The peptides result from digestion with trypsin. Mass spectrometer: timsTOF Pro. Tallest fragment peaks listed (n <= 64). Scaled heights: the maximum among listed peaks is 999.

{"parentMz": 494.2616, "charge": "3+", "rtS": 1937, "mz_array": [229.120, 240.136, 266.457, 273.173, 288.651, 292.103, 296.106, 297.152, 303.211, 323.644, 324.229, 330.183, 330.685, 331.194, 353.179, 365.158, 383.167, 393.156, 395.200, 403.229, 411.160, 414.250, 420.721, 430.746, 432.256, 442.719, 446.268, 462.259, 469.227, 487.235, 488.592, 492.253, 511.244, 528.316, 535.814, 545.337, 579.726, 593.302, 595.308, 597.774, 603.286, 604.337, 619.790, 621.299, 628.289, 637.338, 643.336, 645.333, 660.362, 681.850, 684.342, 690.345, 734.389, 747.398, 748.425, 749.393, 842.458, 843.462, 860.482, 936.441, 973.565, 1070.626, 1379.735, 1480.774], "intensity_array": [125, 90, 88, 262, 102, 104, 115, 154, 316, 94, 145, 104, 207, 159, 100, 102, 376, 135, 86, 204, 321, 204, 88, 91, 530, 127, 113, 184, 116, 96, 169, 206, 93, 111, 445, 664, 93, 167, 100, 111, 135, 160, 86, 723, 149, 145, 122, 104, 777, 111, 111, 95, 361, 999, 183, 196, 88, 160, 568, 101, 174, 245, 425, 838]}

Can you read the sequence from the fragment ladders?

Precursor at m/z 494.2616 and 3+, hence neutral mass 1479.763 Da.

y series | from C-terminus | start H2O + H+ (19.018):
y2 303.211: +284.193 = a gap, perhaps K + R
y3 432.256: +129.045 = E
y4 545.337: +113.081 = L/I
y5 660.362: +115.025 = D
y6 747.398: +87.036 = S
y7 860.482: +113.084 = L/I
y8 973.565: +113.083 = L/I
y9 1070.626: +97.061 = P
y(n) 1379.735: +309.109 = a gap (residues unknown)
Difference between MH+ and the last y ion: 101.04 = T

b series | from N-terminus | start H+ (1.007):
b(n) 411.160: +410.153 = a gap (residues unknown)
b(n) 621.299: +210.139 = a gap, perhaps L/I + P
b(n) 734.389: +113.090 = L/I
b(n) 936.441: +202.052 = a gap, perhaps D + S

The steps fix T<309.109>PLLSDLE<284.193>, where a mass stands for residues that they leave open. Mass does not tell L from I, so L stands for either.

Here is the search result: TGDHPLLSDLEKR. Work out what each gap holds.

309.109 = GDH (calculated 309.107)
284.193 = KR (calculated 284.196)
The whole peptide comes to 1479.768 Da, against 1479.763 measured.

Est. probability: 0.99
Peaks accounted for: 303.211 y2, 432.256 y3, 545.337 y4, 273.173 y4(2+), 660.362 y5, 330.685 y5(2+), 747.398 y6, 860.482 y7, 430.746 y7(2+), 973.565 y8, 1070.626 y9, 535.814 y9(2+), 604.337 y10(2+), 403.229 y10(3+), 1379.735 y12, 411.160 b4, 621.299 b6, 734.389 b7, 936.441 b9, 414.250 y3-18, 528.316 y4-17, 643.336 y5-17, 842.458 y7-18, 843.462 y7-17, 681.850 y12-17(2+), 393.156 b4-18, 603.286 b6-18, 645.333 b12-17(2+), 383.167 a4, 593.302 a6, 488.592 precursor-17(3+), 1480.774 precursor, 229.120 DL internal, 324.229 PLL internal